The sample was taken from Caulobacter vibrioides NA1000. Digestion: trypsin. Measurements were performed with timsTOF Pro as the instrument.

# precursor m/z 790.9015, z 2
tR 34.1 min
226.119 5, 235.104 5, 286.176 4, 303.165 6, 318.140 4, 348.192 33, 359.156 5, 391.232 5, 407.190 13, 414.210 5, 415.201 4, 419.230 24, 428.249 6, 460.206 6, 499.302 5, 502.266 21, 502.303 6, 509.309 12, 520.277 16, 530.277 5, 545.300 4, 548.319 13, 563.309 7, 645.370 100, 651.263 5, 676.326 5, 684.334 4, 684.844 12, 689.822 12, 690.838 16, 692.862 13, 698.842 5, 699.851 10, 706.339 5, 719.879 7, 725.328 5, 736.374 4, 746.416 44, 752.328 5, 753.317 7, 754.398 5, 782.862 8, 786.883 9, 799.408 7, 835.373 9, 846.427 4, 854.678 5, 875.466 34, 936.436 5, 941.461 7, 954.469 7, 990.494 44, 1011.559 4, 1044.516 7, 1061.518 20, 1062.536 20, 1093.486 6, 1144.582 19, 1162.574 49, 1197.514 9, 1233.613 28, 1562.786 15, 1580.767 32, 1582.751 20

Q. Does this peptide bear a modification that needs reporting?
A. No, none.

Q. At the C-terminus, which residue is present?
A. R = arginine.

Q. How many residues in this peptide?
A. Residues: 14.

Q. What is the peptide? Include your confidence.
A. AIYATADETPPLYR [firm]

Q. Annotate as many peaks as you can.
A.
548.319 y4
645.370 y5
746.416 y6
875.466 y7
990.494 y8
1061.518 y9
1162.574 y10
1233.613 y11
698.842 y12 2+
348.192 b3
419.230 b4
520.277 b5
706.339 b7
835.373 b8
936.436 b9
1044.516 y9-NH3
502.266 b5-H2O
391.232 a4
359.156 int. ATAD
407.190 int. YATA

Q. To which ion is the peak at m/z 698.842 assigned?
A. m/z 698.842 is assigned as y12 2+, that is, the last 12 residues (YATADETPPLYR), charge 2+.

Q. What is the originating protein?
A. Lumazine-bd-2 family protein (CCNA_03069, A0A0H3CBB5), residues 34 to 47.